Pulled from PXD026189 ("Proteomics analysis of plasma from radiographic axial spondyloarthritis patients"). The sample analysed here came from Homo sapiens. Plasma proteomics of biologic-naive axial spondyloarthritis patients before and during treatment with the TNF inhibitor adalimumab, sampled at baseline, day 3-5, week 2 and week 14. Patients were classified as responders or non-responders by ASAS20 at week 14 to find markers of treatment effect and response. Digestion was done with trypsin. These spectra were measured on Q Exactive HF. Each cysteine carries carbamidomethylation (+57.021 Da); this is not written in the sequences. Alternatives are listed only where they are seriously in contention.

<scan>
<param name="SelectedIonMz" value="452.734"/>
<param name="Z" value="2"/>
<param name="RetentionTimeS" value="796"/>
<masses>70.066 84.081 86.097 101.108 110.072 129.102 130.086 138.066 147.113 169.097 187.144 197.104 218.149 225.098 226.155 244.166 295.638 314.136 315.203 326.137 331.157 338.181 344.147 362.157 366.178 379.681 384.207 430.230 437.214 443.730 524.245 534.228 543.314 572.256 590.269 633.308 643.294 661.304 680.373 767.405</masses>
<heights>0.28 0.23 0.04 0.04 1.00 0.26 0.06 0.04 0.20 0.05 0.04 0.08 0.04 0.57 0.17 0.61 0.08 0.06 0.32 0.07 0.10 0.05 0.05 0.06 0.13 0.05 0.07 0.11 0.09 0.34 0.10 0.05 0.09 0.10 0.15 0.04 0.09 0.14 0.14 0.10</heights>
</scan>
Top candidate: HSHIDAPK - 0.99
Modified residues: none | Formula: C39H61N13O12 | Theoretical neutral mass: 903.4563 Da | Share of listed intensity explained: 94% | Bonds covered: 7 of 7 | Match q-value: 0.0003 | Termini: one end was not made by the enzyme | Order not fixed by the main ion series: none
What each peak is:
mz,ion
147.113,y1
244.166,y2
315.203,y3
430.230,y4
543.314,y5
680.373,y6
767.405,y7
384.207,y7²⁺
225.098,b2
362.157,b3
590.269,b5
295.638,b5²⁺
661.304,b6
331.157,b6²⁺
379.681,b7²⁺
129.102,y1-H2O
130.086,y1-NH3
226.155,y2-H2O
344.147,b3-H2O
572.256,b5-H2O
643.294,b6-H2O
197.104,a2
633.308,a6
443.730,parent-H2O²⁺
169.097,AP internal
338.181,SHI internal
366.178,HID internal
437.214,HIDA internal
70.066,immonium P
84.081,immonium K-NH3
86.097,immonium L/I
101.108,immonium K
110.072,immonium H